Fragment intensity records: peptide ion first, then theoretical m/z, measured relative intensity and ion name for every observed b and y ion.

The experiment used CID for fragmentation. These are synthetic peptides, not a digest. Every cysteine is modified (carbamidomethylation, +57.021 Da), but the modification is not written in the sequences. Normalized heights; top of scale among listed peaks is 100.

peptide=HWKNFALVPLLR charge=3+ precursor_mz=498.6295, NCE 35
175.119=27.1(y1)  249.674=50.0(y4++)  283.645=2.1(b4++)  288.203=12.5(y2)  299.208=8.3(y5++)
324.146=27.1(b2)  357.180=8.3(b5++)  392.698=37.5(b6++)  401.287=14.6(y3)  449.240=100.0(b7++)
452.240=8.3(b3)  464.803=8.3(y8++)  547.301=4.2(b9++)  566.283=8.3(b4)  585.872=6.2(y10++)
597.408=68.8(y5)  603.843=2.1(b10++)  660.385=2.1(b11++)  678.911=37.5(y11++)  710.492=75.0(y6)
713.352=8.3(b5)  781.529=10.4(y7)  784.389=10.4(b6)  897.473=8.3(b7)  996.541=14.6(b8)

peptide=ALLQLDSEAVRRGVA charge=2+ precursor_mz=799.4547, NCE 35
298.213=4.0(b3)  364.730=10.0(y7++)  402.246=5.0(y4)  426.271=5.0(b4)  429.251=2.0(y8++)
472.767=100.0(y9++)  530.281=3.0(y10++)  539.355=7.0(b5)  558.347=3.0(y5)  586.823=2.0(y11++)
598.835=3.0(b11++)  650.852=5.0(y12++)  654.382=10.0(b6)  657.415=5.0(y6)  676.886=15.0(b12++)
705.397=12.0(b13++)  707.394=11.0(y13++)  728.453=19.0(y7)  741.414=19.0(b7)  754.931=24.0(b14++)
763.936=75.0(y14++)  857.495=2.0(y8)  870.457=2.0(b8)  941.494=2.0(b9)  944.527=52.0(y9)
1040.562=1.0(b10)  1059.554=4.0(y10)  1172.638=2.0(y11)  1196.663=5.0(b11)

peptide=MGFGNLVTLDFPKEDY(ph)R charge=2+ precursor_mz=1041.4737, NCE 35
393.159=1.0(b4)  418.149=50.0(y2)  507.202=4.0(b5)  533.176=10.0(y3)  575.234=6.0(y8++)
620.286=8.0(b6)  631.776=2.0(y9++)  662.218=4.0(y4)  682.300=3.0(y10++)  710.868=3.0(b13++)
719.354=11.0(b7)  731.834=2.0(y11++)  775.390=3.0(b14++)  788.376=8.0(y12++)  790.313=39.0(y5)
820.402=6.0(b8)  845.398=7.0(y13++)  873.909=21.0(y14++)  887.366=67.0(y6)  933.486=8.0(b9)
947.443=33.0(y15++)  954.418=7.0(b16++)  975.953=10.0(y16++)  1034.434=15.0(y7)  1048.513=7.0(b10)
1149.461=63.0(y8)  1195.582=9.0(b11)  1262.545=33.0(y9)  1292.634=2.0(b12)  1363.593=100.0(y10)
1420.729=3.0(b13)  1462.661=33.0(y11)  1549.772=5.0(b14)  1575.745=7.0(y12)  1664.799=59.0(b15)
1689.788=1.0(y13)  1907.828=4.0(b16)

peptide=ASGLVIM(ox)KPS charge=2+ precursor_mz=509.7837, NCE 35
159.076=1.0(b2)  203.103=10.0(y2)  216.098=4.0(b3)  296.162=1.0(y5++)  329.182=21.0(b4)
331.198=11.0(y3)  345.696=6.0(y6++)  402.238=3.0(y7++)  408.736=6.0(b8++)  428.250=52.0(b5)
430.749=12.0(y8++)  457.262=13.0(b9++)  474.265=18.0(y9++)  478.233=52.0(y4)  541.334=15.0(b6)
591.317=100.0(y5)  688.370=12.0(b7)  690.385=69.0(y6)  803.470=3.0(y7)  816.465=18.0(b8)
860.491=8.0(y8)

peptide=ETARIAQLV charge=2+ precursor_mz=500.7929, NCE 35
229.622=2.0(b4++)  231.170=41.0(y2)  286.164=2.0(b5++)  302.135=4.0(b3)  321.682=1.0(b6++)
350.229=1.0(y6++)  359.229=17.0(y3)  385.748=9.0(y7++)  430.266=10.0(y4)  436.272=2.0(y8++)
442.253=100.0(b8++)  458.236=6.0(b4)  543.350=6.0(y5)  571.320=6.0(b5)  642.357=17.0(b6)
699.451=5.0(y6)  770.488=45.0(y7)  871.536=6.0(y8)  883.500=7.0(b8)

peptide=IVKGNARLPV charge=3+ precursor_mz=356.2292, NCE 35
118.086=2.0(y1)  213.160=7.0(b2)  215.139=7.0(y2)  278.184=8.0(y5++)  328.223=8.0(y3)
335.206=2.0(y6++)  341.255=13.0(b3)  370.232=5.0(b7++)  426.774=45.0(b8++)  427.764=57.0(y8++)
475.301=15.0(b9++)  477.298=100.0(y9++)  484.324=6.0(y4)  726.426=2.0(y7)

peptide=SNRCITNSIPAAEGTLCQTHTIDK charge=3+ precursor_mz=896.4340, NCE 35
262.140=2.2(y2)  307.169=2.2(y5++)  358.183=2.2(b3)  366.677=2.2(b6++)  375.224=4.4(y3)
421.722=3.3(y7++)  467.214=11.1(b8++)  476.271=13.3(y4)  501.737=11.1(y8++)  518.214=2.2(b4)
523.756=8.9(b9++)  558.279=11.1(y9++)  572.282=2.2(b10++)  607.801=7.8(b11++)  608.803=4.4(y10++)
613.330=8.9(y5)  631.298=10.0(b5)  637.314=16.7(y11++)  643.320=5.6(b12++)  701.835=7.8(y12++)
707.841=4.4(b13++)  714.378=12.2(y6)  732.346=11.1(b6)  736.352=8.9(b14++)  737.354=13.3(y13++)
772.872=6.7(y14++)  821.399=100.0(y15++)  842.437=33.3(y7)  843.417=23.3(b16++)  846.389=20.0(b7)
877.941=23.3(y16++)  921.457=3.3(y17++)  923.433=3.3(b17++)  933.421=15.6(b8)  978.478=6.7(y18++)
1002.467=31.1(y8)  1029.002=12.2(y19++)  1037.986=4.4(b19++)  1046.505=98.9(b9)  1085.544=6.7(y20++)
1106.515=17.8(b20++)  1115.551=18.9(y9)  1143.557=7.8(b10)  1157.039=8.9(b21++)  1165.559=6.7(y21++)
1213.581=11.1(b22++)  1214.595=13.3(b11)  1216.599=6.7(y10)  1243.610=3.3(y22++)  1271.095=23.3(b23++)
1273.620=22.2(y11)  1285.632=5.6(b12)  1300.631=2.2(y23++)  1402.663=12.2(y12)  1414.674=8.9(b13)
1471.696=1.1(b14)  1473.700=5.6(y13)  1544.737=2.2(y14)  1641.790=20.0(y15)

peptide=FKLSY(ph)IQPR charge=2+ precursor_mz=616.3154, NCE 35
272.172=12.0(y2)  276.171=28.0(b2)  389.255=17.0(b3)  400.230=7.0(y3)  476.287=3.0(b4)
478.734=4.0(y7++)  513.314=10.0(y4)  542.781=16.0(y8++)  719.316=4.0(b5)  756.344=9.0(y5)
832.400=7.0(b6)  843.376=56.0(y6)  956.460=100.0(y7)  960.459=11.0(b7)

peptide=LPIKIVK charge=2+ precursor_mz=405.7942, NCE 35
147.113=6.0(y1)  211.144=15.0(b2)  226.665=1.0(b4++)  244.184=2.0(y4++)  300.726=5.0(y5++)
324.228=7.0(b3)  349.252=100.0(y6++)  487.360=22.0(y4)  600.444=35.0(y5)  664.476=11.0(b6)
697.497=24.0(y6)

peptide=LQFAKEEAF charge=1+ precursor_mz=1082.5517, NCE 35
389.218=6.0(b3)  460.255=10.0(b4)  588.350=7.0(b5)  623.304=10.0(y5)  694.341=10.0(y6)
717.393=28.0(b6)  841.409=19.0(y7)  846.436=44.0(b7)  917.473=100.0(b8)

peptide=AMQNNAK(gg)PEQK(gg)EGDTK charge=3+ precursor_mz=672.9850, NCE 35
203.085=2.0(b2)  248.160=18.0(y2)  331.143=3.0(b3)  420.209=5.0(y4)  436.706=2.0(b7++)
445.186=3.0(b4)  460.228=3.0(y7++)  524.749=3.0(y8++)  549.251=7.0(y5)  559.229=6.0(b5)
573.275=100.0(y9++)  613.783=4.0(b10++)  630.266=8.0(b6)  694.344=27.0(y10++)  729.863=24.0(y11++)
734.852=4.0(b11++)  786.884=13.0(y12++)  791.389=7.0(y6)  799.373=2.0(b12++)  827.884=2.0(b13++)
843.906=51.0(y13++)  872.404=40.0(b7)  885.397=61.0(b14++)  907.935=39.0(y14++)  919.448=3.0(y7)
935.921=3.0(b15++)  1048.491=1.0(y8)  1098.500=2.0(b9)  1145.543=16.0(y9)

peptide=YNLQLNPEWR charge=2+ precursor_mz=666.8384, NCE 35
278.114=28.0(b2)  361.198=13.0(y2)  391.198=15.0(b3)  471.743=1.0(y7++)  490.241=2.0(y3)
519.256=17.0(b4)  528.285=19.0(y8++)  585.307=3.0(y9++)  587.294=100.0(y4)  632.340=25.0(b5)
701.337=77.0(y5)  746.383=33.0(b6)  814.421=62.0(y6)  942.479=46.0(y7)  972.479=6.0(b8)
1055.563=31.0(y8)  1158.558=4.0(b9)

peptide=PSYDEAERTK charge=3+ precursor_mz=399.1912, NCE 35
147.113=2.0(y1)  185.092=5.0(b2)  202.634=3.0(y3++)  248.160=1.0(y2)  267.156=1.0(y4++)
302.674=25.0(y5++)  348.155=2.0(b3)  367.196=23.0(y6++)  404.262=4.0(y3)  424.709=6.0(y7++)
463.182=19.0(b4)  474.707=3.0(b8++)  506.241=50.0(y8++)  525.230=4.0(b9++)  533.304=10.0(y4)
549.757=100.0(y9++)  592.225=8.0(b5)  604.341=5.0(y5)  733.384=2.0(y6)  848.411=2.0(y7)